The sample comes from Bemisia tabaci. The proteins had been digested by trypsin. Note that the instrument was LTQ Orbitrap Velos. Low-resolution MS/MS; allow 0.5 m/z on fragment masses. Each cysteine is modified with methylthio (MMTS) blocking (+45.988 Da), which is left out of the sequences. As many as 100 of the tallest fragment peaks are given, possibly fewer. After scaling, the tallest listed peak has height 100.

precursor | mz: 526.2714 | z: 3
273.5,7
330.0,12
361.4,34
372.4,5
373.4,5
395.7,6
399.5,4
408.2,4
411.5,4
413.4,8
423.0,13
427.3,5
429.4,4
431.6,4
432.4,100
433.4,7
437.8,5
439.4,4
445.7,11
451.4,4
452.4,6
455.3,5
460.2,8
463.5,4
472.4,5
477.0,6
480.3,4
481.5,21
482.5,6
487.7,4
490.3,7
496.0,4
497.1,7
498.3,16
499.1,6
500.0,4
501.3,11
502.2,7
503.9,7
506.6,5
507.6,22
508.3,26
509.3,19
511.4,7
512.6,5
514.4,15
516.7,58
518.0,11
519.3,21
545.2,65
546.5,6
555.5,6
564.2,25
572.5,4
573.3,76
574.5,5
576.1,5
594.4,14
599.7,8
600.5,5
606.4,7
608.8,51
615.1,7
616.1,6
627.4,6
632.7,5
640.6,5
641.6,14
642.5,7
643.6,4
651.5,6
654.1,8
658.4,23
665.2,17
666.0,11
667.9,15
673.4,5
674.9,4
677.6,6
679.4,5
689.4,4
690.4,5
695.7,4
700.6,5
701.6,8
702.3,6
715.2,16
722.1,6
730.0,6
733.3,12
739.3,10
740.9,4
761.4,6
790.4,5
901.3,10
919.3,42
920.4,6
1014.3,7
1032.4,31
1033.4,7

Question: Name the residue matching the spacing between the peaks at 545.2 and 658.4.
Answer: gap=113.2; residue=leucine or isoleucine (L/I); residue mass=113.1

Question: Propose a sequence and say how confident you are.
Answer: {"ELFEDVGELIAWR": 0.99}

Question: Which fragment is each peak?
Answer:
330.0: y5²⁺
361.4: y2
423.0: y7²⁺
432.4: y3
433.4: y3+i
460.2: b8²⁺
501.3: b4-H2O
516.7: b9²⁺
519.3: b4
545.2: y4
564.2: b10-H2O²⁺
573.3: b10²⁺
594.4: y10²⁺
608.8: b11²⁺
658.4: y5
667.9: y11²⁺
733.3: b6
790.4: b7
919.3: b8
920.4: b8+i
1032.4: b9
1033.4: b9+i